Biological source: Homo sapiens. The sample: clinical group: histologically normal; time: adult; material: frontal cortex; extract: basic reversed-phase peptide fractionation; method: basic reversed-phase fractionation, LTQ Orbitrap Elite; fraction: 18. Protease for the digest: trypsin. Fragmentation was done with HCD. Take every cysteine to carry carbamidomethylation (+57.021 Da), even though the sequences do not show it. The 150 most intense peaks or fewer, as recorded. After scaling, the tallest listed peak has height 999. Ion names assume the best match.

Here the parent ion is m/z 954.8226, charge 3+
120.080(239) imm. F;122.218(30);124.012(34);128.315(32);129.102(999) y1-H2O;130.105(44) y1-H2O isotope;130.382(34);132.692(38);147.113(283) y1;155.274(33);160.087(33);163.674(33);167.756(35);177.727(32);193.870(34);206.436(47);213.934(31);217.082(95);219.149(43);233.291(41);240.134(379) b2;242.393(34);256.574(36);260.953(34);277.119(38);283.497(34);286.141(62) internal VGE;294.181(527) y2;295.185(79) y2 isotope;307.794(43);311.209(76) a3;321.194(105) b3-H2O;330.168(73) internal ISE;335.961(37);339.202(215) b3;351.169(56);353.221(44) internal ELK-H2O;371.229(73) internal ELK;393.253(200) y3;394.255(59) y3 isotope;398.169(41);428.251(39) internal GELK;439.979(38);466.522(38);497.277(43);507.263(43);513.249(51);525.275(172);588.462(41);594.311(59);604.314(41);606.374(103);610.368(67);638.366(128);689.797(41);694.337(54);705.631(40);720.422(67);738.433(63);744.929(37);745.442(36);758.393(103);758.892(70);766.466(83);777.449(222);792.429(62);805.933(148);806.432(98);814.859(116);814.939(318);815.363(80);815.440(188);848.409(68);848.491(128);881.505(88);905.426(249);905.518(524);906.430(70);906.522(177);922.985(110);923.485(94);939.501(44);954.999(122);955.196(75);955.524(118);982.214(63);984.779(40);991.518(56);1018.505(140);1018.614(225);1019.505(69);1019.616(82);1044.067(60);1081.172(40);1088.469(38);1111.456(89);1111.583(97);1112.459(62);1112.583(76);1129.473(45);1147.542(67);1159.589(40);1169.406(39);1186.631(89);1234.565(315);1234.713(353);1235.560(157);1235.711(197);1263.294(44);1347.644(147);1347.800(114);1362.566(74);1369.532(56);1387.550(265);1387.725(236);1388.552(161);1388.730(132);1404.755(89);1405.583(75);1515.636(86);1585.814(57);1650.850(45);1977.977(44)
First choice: [Gln->pyro-Glu]-QKVGELKDDDFEKISELGAGNGGVVFK (low)
Precursor neutral mass: 2861.446 Da